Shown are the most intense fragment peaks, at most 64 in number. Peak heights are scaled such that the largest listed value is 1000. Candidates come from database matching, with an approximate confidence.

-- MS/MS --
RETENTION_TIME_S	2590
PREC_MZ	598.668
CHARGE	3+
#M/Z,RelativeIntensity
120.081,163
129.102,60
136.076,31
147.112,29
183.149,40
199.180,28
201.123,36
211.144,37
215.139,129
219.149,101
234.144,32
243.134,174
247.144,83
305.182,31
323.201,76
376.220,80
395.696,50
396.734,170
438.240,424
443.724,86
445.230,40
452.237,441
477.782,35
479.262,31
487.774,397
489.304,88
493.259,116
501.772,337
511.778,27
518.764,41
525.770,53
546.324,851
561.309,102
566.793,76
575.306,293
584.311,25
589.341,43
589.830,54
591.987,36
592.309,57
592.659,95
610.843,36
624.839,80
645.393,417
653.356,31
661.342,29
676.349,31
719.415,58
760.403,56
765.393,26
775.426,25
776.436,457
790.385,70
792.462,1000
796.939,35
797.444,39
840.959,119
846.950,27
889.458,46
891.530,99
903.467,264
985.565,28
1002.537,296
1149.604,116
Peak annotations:
mz,ion
792.462,y8
546.324,y6
776.436,y14^2
452.237,b7^2
645.393,y7
501.772,b8^2
1002.537,b8
575.306,b9^2
903.467,b7
243.134,b2
396.734,y8^2
120.081,Imm-F
215.139,a2
840.959,y15^2
493.259,b8-17^2
1149.604,b9
219.149,int VF-28
891.530,y9
592.659,p-18^3
489.304,y5
443.724,b7-17^2
247.144,int VF
376.220,y4
624.839,b10^2
323.201,y7^2
566.793,b9-17^2
790.385,b6
129.102,y1-18
719.415,y13^2
395.696,b6^2
234.144,y2
136.076,Imm-Y
653.356,b11^2
305.182,y3
147.112,y1
Peptide call: LENYRNLVFVGIAASK - 99%
Theoretical neutral mass: 1792.9836 Da
Bonds covered: 13 of 15
Stretches of unproven order: Y4-N6

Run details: Fragmentation was carried out by HCD. The sample consists of synthetic peptides.